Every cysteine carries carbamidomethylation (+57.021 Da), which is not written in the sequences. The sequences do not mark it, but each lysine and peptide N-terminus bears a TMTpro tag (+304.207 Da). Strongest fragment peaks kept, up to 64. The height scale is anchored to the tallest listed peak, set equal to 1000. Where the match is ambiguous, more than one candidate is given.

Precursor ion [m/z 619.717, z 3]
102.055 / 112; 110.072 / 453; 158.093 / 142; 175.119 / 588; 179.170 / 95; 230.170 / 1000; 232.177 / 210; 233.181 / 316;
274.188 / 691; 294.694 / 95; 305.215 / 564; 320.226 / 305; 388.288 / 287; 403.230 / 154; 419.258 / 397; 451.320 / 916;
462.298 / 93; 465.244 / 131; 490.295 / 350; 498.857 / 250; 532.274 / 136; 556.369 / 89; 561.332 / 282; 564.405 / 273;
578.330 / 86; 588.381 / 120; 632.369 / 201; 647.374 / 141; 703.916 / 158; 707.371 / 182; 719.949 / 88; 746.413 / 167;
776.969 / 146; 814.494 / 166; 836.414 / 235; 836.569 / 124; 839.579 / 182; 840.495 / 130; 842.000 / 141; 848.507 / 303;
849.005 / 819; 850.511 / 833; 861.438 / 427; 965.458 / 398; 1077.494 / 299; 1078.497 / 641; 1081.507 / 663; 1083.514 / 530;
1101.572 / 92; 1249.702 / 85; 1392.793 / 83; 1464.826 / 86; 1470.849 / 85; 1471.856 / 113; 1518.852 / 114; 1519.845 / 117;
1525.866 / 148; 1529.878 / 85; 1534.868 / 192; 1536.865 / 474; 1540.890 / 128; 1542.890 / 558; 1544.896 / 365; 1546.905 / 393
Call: NAAANDKLK
Probability correct: 99%
Molecular formula: C63[13C]21H144N16[15N]6O23
Intensity explained: 24%
Bonds covered: 8 of 8
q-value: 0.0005
Protein match: Cytoplasmic dynein 1 heavy chain 1 (DYNC1H1, Q14204)
Location: 3233-3241
Observed mass: 1856.129 Da
Residues the ladder does not order: none
Peak identities:
y1	451.32
y2	564.41
y3^2+	498.86
y4^2+	556.37
y8^2+	719.95
b1	419.26
b2	490.30
b3	561.33
b4	632.37
b5	746.41
b6	861.44
b7^2+	647.37
b8^2+	703.92
a2	462.30
intact tag	305.22

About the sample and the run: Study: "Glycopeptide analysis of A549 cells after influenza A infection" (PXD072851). Digestion: trypsin. The experiment used HCD for fragmentation.